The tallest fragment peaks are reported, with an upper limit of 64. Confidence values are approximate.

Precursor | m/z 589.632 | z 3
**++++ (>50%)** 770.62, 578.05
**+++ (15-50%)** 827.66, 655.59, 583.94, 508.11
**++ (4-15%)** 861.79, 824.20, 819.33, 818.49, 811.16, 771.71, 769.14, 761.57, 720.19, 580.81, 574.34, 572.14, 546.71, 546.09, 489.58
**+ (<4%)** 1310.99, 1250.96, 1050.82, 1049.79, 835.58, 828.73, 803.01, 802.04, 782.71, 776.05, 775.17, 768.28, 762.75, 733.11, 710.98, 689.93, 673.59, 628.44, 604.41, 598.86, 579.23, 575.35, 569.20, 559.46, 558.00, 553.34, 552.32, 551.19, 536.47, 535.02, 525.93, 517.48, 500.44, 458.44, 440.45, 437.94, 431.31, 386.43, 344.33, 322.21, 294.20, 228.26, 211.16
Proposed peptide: LNTELYGDKEAEKEK (prob. 99%)
Modifications: none
Elemental formula: C76H123N19O29
Monoisotopic mass: 1765.8734 Da
Bond coverage: 8 of 14
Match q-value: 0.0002
Neutral mass: 1765.874 Da
Interpreted peaks: 604.41 -> y5 | 517.48 -> y9++ | 598.86 -> y10++ | 655.59 -> y11++ | 720.19 -> y12++ | 770.62 -> y13++ | 827.66 -> y14++ | 228.26 -> b2 | 811.16 -> b14++ | 710.98 -> y12-H2O++ | 761.57 -> y13-H2O++ | 818.49 -> y14-H2O++ | 211.16 -> b2-NH3 | 802.04 -> b14-H2O++ | 508.11 -> y13-H2O+++ or y9-H2O++ | 583.94 -> prec-H2O+++

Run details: Sample source (organism): Arabidopsis thaliana. Recorded for this sample: material: plasma membrane fraction, GFP-trap co-immunoprecipitate. Cleavage enzyme: trypsin. Fragmentation by CID; spectra measured on LTQ Orbitrap Elite. Fragment tolerance: 0.5 m/z.